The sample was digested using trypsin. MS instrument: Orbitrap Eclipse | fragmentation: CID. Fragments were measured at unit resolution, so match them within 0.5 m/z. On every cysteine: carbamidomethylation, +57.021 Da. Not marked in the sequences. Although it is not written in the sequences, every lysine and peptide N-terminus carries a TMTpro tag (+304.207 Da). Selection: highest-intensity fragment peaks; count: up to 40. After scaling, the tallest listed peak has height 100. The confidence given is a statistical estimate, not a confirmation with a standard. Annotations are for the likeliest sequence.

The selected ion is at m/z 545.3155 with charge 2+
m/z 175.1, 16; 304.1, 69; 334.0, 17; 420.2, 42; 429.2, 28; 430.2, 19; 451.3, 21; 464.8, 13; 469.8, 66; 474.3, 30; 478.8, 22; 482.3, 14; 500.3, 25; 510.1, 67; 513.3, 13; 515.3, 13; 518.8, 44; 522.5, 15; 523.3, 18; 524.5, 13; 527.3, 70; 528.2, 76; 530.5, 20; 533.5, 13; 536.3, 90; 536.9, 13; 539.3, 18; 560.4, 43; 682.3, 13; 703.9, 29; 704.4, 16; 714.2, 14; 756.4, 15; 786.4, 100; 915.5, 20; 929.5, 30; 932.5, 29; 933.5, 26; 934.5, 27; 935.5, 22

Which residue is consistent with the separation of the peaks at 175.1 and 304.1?
That is a gap of 129.0, so it matches glutamate (E) (residue mass 129.0).

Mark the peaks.
y1+ = 175.1 | y2+ = 304.1 | b3+ = 560.4 | b5+ = 786.4 | b6+ = 915.5 | y4-NH3+ = 513.3 | b2-H2O+ = 429.2 | precursor-H2O++ = 536.3

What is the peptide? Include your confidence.
1. AALPEER (fairly high)

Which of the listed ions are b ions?
b3, b5 and b6.

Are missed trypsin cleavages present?
Missed sites: 0.

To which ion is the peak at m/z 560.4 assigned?
What appears at m/z 560.4 is b3+, namely the first 3 residues (AAL), charge 1+.